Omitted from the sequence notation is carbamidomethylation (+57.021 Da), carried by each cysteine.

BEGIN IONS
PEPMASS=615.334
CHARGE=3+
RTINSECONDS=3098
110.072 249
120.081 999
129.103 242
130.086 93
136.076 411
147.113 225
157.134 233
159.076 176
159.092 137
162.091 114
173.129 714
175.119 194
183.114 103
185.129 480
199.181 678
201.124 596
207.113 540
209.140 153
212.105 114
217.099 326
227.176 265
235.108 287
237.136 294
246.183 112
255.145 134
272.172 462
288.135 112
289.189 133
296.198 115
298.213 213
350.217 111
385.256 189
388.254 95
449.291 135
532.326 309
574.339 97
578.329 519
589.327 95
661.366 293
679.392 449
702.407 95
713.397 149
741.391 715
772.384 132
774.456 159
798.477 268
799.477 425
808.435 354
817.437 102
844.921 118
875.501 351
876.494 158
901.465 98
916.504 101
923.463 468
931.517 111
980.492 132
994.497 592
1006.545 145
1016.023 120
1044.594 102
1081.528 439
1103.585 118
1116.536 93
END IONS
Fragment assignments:
- 147.113: y1 +K
- 289.189: y3 +AA
- 388.254: y4 +V
- 574.339: y5 +W
- 661.366: y6 +S
- 774.456: y7 +L
- 875.501: y8 +T
- 1006.545: y9 +M
- 1103.585: y10 +P
- 237.136: b2 +HV
- 350.217: b3 +L
- 449.291: b4 +V
- 578.329: b5 +E
- 741.391: b6 +Y
- 129.103: y1-H2O
- 130.086: y1-NH3
- 201.124: y2-NH3
- 209.140: a2
- 713.397: a6
- 110.072: H immonium
- 136.076: Y immonium
- 159.092: W immonium
Peptide candidates: {"HVLVEYPMTLSWVAAK": "99%"}
Mods: none; Molecular formula: C87H134N20O22S; Calculated monoisotopic mass: 1842.9702 Da; Intensity explained: 32%
Apparently also in the isolation window: FSADEFFIPR, charge 2, m/z 614.81; its peaks: y1 175.119, b2 235.108, y2 272.172, y3 385.256, y4 532.326, y5 679.392, y6 808.435, y7 923.463, y8 994.497, y9 1081.528

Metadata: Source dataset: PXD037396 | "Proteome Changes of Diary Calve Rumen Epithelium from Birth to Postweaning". Sample source (organism): Bos taurus. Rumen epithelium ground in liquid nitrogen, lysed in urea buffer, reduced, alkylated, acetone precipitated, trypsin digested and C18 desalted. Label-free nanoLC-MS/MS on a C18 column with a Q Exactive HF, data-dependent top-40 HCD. Conditions of this sample: strain: Holstein; material: rumen epithelium. For digestion, trypsin was used. The spectra come from Q Exactive HF, and fragmentation was by HCD.